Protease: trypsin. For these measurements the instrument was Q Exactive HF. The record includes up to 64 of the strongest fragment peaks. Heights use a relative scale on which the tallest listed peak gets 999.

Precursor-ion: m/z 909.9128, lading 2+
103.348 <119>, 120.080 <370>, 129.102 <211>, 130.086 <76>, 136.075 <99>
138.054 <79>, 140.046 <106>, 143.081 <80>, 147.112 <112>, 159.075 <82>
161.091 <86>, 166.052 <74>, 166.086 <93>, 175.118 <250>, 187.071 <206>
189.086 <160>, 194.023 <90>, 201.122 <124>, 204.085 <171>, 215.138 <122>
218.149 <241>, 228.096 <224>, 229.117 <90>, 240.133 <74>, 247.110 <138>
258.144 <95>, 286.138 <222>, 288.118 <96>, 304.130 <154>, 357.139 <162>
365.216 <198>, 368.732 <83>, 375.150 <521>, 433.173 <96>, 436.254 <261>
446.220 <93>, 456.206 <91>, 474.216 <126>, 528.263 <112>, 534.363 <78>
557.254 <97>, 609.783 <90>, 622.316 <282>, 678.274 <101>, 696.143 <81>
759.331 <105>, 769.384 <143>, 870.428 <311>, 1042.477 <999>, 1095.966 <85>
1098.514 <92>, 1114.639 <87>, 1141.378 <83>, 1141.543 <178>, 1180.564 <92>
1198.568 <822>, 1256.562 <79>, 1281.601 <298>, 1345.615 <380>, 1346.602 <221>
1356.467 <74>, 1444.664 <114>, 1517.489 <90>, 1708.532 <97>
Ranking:
  STGEVM(+15.99)GVGDTFGEAFAK	0.99
Chemical formula: C78H119N19O29S | Calculated monoisotopic mass: 1817.8142 Da | Share of listed intensity explained: 71% | Bonds covered: 13 of 17 | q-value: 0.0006 | Precursor neutral mass: 1817.811 Da | Order taken from the database: S1-T2, G3-E4, G9-D10, G13-E14
Peaks accounted for:
ion	m/z
y(10)	1042.477
y(12)	1198.568
b(4)	375.150
Imm-F	120.080
y(8)	870.428
y(13)-64	1281.601
y(6)	622.316
y(4)	436.254
y(2)	218.149
b(3)-18	228.096
int GEV	286.138
y(1)-18	129.102
int GE	187.071
y(3)	365.216
y(11)	1141.543
b(4)-18	357.139
b(2)	189.086
int VM(+15.99)G	304.130
y(7)	769.384
int VM(+15.99)	247.110
b(5)	474.216
y(2)-17	201.122
y(14)	1444.664
y(1)	147.112
b(8)-18	759.331
b(7)	678.274
b(6)-64	557.254
int TGE	288.118
int GEVM(+15.99)	433.173
a(5)	446.220
y(12)-18	1180.564
b(5)-18	456.206
int EV	229.117
a(2)	161.091
int TG	159.075
y(1)-17	130.086